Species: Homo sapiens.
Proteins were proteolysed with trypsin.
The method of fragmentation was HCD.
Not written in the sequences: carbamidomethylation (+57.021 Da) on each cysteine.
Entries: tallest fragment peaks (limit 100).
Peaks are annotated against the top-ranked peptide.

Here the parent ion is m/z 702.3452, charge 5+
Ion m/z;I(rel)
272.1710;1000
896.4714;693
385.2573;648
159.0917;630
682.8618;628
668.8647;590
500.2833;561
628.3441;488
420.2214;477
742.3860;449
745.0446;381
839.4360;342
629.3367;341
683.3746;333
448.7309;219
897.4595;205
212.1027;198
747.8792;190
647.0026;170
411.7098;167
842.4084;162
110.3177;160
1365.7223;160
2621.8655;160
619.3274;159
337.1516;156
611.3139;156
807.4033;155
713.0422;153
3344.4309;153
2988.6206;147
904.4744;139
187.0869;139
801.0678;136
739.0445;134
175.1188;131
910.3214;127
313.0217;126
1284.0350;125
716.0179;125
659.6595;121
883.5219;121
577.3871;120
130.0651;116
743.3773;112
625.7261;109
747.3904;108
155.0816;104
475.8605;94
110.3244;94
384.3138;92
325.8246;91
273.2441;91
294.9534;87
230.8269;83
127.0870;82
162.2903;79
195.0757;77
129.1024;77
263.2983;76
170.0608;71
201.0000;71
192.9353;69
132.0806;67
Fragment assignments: y1 at 175.1188; y2 at 272.1710; y3 at 385.2573; y4 at 500.2833; y5 at 628.3441; y6 at 742.3860; y7 at 839.4360; y7++ at 420.2214; y8 at 896.4714; y8++ at 448.7309; b8 at 842.4084; y5-NH3 at 611.3139; y7-NH3++ at 411.7098; internal-GP-CO at 127.0870; internal-GP at 155.0816; internal-PN at 212.1027; imm W at 159.0917
Likeliest peptide: ARGDLEEAVQM[+15.9949]LVEGKEEGPAAWEGPNQDLPR
ID confidence: 90%
Formula: C149H235N43O53S
Calculated monoisotopic mass: 3506.6736 Da
Organism: Homo sapiens